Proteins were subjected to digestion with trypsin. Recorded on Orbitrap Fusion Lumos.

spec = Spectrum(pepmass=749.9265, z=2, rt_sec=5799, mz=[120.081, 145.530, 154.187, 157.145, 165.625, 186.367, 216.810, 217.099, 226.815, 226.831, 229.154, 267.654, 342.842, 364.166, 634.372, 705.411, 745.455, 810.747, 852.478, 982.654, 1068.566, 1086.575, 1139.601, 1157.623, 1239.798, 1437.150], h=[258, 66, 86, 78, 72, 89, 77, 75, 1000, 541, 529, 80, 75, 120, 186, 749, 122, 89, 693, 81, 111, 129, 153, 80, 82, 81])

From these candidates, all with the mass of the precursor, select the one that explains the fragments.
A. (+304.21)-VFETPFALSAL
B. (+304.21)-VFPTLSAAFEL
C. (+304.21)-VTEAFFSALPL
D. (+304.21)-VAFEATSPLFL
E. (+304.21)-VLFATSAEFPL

C: (+304.21)-VTEAFFSALPL. Compare the matched b and y ions: 0 for A, 0 for B, 6 for C, 0 for D and 1 for E.

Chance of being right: 99%
What each peak is: 229.154 [y2]; 634.372 [b3]; 705.411 [b4]; 852.478 [b5]; 1086.575 [b7]; 1157.623 [b8]; 1068.566 [b7-H2O]; 1139.601 [b8-H2O]; 120.081 [immonium F]